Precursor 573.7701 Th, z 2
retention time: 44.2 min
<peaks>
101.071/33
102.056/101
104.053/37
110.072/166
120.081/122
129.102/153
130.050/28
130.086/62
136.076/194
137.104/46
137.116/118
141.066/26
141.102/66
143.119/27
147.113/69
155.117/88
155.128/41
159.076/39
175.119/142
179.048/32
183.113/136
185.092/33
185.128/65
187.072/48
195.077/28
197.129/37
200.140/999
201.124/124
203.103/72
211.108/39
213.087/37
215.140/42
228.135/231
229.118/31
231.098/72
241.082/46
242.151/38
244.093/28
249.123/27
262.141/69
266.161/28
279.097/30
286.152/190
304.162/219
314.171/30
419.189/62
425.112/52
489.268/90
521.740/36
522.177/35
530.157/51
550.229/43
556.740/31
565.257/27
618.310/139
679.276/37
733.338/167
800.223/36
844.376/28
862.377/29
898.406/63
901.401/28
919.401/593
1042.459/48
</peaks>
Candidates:
1. NIGEN[+0.9840]EGGIDK - very strong
Calculated mass: 1145.5200 Da | Intensity explained: 52% | Protein: 1,4-alpha-glucan-branching enzyme (GBE1, Q04446) | Residues: 58-68 | Protein's organism: Homo sapiens
What each peak is: [(102.056, "E immonium"), (129.102, "y1-H2O"), (130.086, "y1-NH3"), (147.113, "y1"), (159.076, "internal GE-CO"), (187.072, "internal GE"), (200.140, "a2"), (201.124, "internal ID-CO"), (211.108, "b2-NH3"), (228.135, "b2"), (229.118, "internal ID"), (244.093, "internal EGG"), (262.141, "y2"), (489.268, "y5"), (565.257, "precursor-NH3++"), (618.310, "y6"), (733.338, "y7"), (844.376, "y8-H2O"), (862.377, "y8"), (919.401, "y9")]

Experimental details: The sample analysed here came from Homo sapiens. Recorded for this sample: material: formalin-fixed paraffin-embedded tumor tissue; clinical group: diffuse large B-cell lymphoma; mixed: patient tumor and super-SILAC cell line standard; extract: tryptic peptides, strong anion exchange fractionation. The digest was prepared with trypsin. How were the ions fragmented? By HCD.